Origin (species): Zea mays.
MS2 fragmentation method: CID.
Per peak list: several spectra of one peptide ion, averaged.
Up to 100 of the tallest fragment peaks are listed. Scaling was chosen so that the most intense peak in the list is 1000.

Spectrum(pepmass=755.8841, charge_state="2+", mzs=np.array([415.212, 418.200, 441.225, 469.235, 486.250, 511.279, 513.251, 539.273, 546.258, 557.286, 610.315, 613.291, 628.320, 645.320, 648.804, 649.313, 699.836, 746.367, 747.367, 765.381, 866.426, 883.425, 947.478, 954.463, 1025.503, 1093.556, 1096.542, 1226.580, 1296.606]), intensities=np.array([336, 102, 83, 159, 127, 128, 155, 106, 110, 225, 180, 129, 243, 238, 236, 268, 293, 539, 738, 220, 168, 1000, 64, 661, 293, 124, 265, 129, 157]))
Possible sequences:
- LTAEAAAHTVQNER: almost certain
Mods: none; Explained intensity: 89%; Bonds covered: 10 of 13; Residues whose order the peaks leave open: L1-T2, N12-R14
Interpreted peaks:
415.21	b4
418.20	y3
486.25	b5
513.25	y9++
539.27	b6-H2O
546.26	y4
557.29	b6
610.32	b7-H2O
613.29	y11++
628.32	b7
645.32	y5
648.80	y12++
649.31	y12++ isotope
746.37	y6
747.37	precursor-NH3++
765.38	b8
866.43	b9
883.43	y7
947.48	b10-H2O
954.46	y8
1025.50	y9
1093.56	b11
1096.54	y10
1296.61	y12